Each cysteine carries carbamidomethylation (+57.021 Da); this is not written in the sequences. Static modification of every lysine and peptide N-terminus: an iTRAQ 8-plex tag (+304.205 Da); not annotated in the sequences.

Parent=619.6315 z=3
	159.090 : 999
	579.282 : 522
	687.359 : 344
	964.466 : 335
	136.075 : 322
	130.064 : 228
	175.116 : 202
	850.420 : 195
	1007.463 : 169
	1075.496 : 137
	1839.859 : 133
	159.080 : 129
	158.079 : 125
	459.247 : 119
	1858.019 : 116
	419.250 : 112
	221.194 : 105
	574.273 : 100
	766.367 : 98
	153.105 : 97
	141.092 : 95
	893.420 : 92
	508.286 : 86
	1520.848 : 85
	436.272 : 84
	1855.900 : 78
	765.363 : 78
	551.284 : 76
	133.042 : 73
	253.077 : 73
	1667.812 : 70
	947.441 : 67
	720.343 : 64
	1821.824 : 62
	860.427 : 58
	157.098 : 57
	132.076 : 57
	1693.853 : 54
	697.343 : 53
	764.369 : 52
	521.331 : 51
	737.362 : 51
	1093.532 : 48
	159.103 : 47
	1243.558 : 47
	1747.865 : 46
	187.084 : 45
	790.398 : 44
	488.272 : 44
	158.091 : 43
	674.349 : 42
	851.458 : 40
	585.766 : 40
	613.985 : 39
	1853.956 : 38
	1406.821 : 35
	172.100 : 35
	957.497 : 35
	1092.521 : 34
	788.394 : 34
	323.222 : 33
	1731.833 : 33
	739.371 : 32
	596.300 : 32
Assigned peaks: imm(C(cam)) at 133.042; imm(Y) at 136.075; y1-NH3 at 158.091; imm(W) at 159.090; y1 at 175.116; b1 at 419.250; y3 at 459.247; a2 at 551.284; y4 at 574.273; b2 at 579.282; y5 at 687.359; a3 at 737.362; b3 at 765.363; y6 at 850.420; b4 at 893.420; y7-NH3 at 947.441; y7 at 964.466; b5 at 1007.463; y8-NH3 at 1075.496; y8 at 1092.521
Likeliest peptide: NCWQNYLDFHR [99%]
Formula: C76[13C]7H117N24[15N]O22S
Precursor error: -0.2 ppm
Backbone bonds with an ion: 9 of 10
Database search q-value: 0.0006
Source protein: Cytochrome c oxidase subunit 6B1 (Cox6b1, P56391)
Order not shown by the fragments: F9-H10

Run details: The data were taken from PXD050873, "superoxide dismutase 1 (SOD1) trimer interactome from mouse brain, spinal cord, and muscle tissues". The origin of the sample is Mus musculus. The digesting enzyme was trypsin. MS/MS acquired on 5800 TOF/TOF.